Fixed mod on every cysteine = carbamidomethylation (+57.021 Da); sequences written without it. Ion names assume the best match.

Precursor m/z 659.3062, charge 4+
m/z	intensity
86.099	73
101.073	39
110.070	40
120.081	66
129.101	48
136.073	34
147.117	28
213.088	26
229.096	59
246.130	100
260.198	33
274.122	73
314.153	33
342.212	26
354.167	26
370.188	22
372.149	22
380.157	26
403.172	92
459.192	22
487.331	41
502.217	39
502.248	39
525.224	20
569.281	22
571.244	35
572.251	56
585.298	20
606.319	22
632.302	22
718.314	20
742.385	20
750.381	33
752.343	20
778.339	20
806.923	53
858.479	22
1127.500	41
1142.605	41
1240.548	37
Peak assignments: 260.198: y2 | 487.331: y5 | 858.479: y8 | 1142.605: y10 | 750.381: y13 2+ | 806.923: y14 2+ | 274.122: b2 | 403.172: b3 | 246.130: a2 | 229.096: internal NN | 86.099: L/I immonium | 110.070: H immonium | 120.081: F immonium
Ranking:
#1 CIEVMGDGCLNNEHFEELGGILK 0.90
Elemental formula: C111H176N30O38S3; Theoretical neutral mass: 2633.1924 Da; Error: +1.3 ppm; Explained intensity: 48%; Bonds covered: 8 of 22; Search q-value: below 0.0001; Organism: Homo sapiens; Measured neutral mass: 2633.196 Da

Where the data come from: Organism: Homo sapiens. Sample conditions: material: induced pluripotent stem cells; strain: 32R1-P32. Digested with trypsin. MS/MS acquired on TripleTOF 5600.